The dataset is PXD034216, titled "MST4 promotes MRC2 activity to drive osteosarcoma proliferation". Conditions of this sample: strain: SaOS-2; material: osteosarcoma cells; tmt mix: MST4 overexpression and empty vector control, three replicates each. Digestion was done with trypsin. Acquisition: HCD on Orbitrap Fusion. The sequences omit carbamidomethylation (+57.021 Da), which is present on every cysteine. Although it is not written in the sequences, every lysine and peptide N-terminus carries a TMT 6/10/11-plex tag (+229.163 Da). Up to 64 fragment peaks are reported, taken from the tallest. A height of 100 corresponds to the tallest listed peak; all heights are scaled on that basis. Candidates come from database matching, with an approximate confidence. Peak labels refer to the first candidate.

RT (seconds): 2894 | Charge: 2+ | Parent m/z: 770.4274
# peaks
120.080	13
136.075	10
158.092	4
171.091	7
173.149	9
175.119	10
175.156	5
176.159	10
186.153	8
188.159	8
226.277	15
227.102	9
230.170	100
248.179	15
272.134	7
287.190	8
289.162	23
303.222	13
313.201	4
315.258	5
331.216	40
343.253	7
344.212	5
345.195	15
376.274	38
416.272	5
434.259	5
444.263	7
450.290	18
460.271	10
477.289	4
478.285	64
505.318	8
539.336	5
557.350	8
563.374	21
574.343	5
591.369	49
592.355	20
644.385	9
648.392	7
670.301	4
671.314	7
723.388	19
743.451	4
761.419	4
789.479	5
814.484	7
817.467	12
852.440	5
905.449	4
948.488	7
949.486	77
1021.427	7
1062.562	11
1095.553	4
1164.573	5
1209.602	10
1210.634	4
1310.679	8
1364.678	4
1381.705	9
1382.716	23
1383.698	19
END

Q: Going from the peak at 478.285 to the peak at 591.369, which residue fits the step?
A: gap=113.084; residue=leucine or isoleucine (L/I); residue mass=113.084

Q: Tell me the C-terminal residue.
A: The residue is lysine (K).

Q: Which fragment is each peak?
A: y1 +K (376.274), y2 +E (505.318), y3 +S (592.355), y4 +M (723.388), y5 +E (852.440), y6 +P (949.486), y7 +L (1062.562), b1 +T (331.216), b2 +F (478.285), b3 +L (591.369), b5 +PE (817.467), b8 +MSE (1164.573), y3-H2O (574.343), b2-H2O (460.271), a1 (303.222), a2 (450.290), a3 (563.374), precursor-H2O++ (761.419), int. PE (227.102), imm(F) (120.080), cleaved tag (230.170)

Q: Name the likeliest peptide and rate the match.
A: TFLPEMSEK (0.99)